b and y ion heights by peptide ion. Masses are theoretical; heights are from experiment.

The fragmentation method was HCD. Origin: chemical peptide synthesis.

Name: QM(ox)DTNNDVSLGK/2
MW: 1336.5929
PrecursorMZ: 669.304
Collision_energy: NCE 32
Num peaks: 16
147.113 18 y1+
204.134 100 y2+
276.101 10 b2+
317.218 37 y3+
391.128 2 b3+
404.250 90 y4+
492.176 2 b4+
503.319 32 y5+
618.346 18 y6+
732.389 25 y7+
835.289 3 b7+
846.432 29 y8+
947.479 15 y9+
1062.506 31 y10+
1191.495 2 b11+
1209.542 2 y11+

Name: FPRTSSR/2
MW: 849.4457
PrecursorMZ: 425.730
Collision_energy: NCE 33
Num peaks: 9
175.119 100 y1+
245.128 7 b2+
295.158 14 b5++
303.670 7 y5++
349.183 11 y3+
352.196 48 y6++
450.231 53 y4+
589.309 36 b5+
676.341 17 b6+

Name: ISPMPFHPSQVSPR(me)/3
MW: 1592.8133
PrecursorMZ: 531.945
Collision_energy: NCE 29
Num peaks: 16
189.135 4 y1+
201.123 19 b2+
373.219 3 y3+
392.719 12 y7++
461.249 15 y8++
472.288 3 y4+
534.783 2 y9++
583.309 100 y10++
600.346 3 y5+
648.830 17 y11++
687.378 5 y6+
697.356 31 y12++
740.872 14 y13++
784.431 39 y7+
921.490 4 y8+
1165.611 4 y10+

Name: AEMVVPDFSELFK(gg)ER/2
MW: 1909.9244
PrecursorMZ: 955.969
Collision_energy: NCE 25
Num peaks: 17
201.087 4 b2+
332.127 16 b3+
431.196 42 b4+
530.264 20 b5+
546.299 2 y3+
691.341 16 y10++
693.368 2 y4+
740.875 9 y11++
790.409 1 y12++
806.452 1 y5+
855.930 3 y13++
1022.527 3 y7+
1169.595 3 y8+
1284.622 3 y9+
1381.675 100 y10+
1480.743 11 y11+
1579.812 1 y12+

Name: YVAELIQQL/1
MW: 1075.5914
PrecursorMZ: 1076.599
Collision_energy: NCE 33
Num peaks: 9
132.102 7 y1+
260.160 20 y2+
263.139 60 b2+
334.176 51 b3+
463.219 100 b4+
576.303 71 b5+
689.387 15 b6+
817.445 4 b7+
945.504 5 b8+

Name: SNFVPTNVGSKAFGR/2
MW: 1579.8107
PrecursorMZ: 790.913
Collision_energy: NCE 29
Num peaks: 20
202.082 35 b2+
232.140 1 y2+
349.151 88 b3+
379.209 2 y3+
448.219 13 b4+
450.246 3 y4+
468.257 2 y9++
518.780 1 y10++
567.307 52 y11++
616.841 10 y12++
665.373 1 y6+
690.375 4 y13++
722.394 10 y7+
821.463 4 y8+
859.431 1 b8+
935.506 3 y9+
1036.553 3 y10+
1133.606 100 y11+
1232.675 4 y12+
1379.743 1 y13+

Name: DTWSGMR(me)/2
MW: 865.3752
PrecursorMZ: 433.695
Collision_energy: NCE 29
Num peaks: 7
189.135 15 y1+
217.082 11 b2+
320.175 3 y2+
325.658 3 y5++
377.197 28 y3+
464.229 100 y4+
650.308 75 y5+

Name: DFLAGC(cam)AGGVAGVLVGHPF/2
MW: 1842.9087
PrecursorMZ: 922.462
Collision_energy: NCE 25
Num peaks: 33
166.086 8 y1+
263.103 48 b2+
263.139 33 y2+
376.187 77 b3+
400.198 10 y3+
447.224 39 b4+
457.219 60 y4+
504.245 22 b5+
556.288 28 y5+
664.276 25 b6+
669.372 42 y6+
699.353 10 y15++
734.872 28 y16++
735.313 24 b7+
768.440 6 y7+
791.414 43 y17++
792.334 10 b8+
825.462 61 y8+
849.356 13 b9+
864.948 6 y18++
896.499 85 y9+
948.424 32 b10+
995.567 17 y10+
1019.461 17 b11+
1052.589 29 y11+
1076.483 6 b12+
1109.610 100 y12+
1175.551 10 b13+
1180.647 59 y13+
1288.635 10 b14+
1340.678 19 y14+
1397.699 38 y15+
1468.737 11 y16+

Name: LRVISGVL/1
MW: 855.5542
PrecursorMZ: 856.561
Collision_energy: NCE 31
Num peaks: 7
270.192 13 b2+
369.261 6 b3+
482.345 7 b4+
569.377 8 b5+
626.398 6 b6+
725.467 25 b7+
743.477 100 y7+

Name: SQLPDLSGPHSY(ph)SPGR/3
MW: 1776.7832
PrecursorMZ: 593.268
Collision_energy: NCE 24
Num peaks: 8
216.098 31 b2+
329.182 10 b3+
519.214 1 y9++
562.730 2 y10++
619.272 4 y11++
676.785 4 y12++
725.312 100 y13++
781.854 36 y14++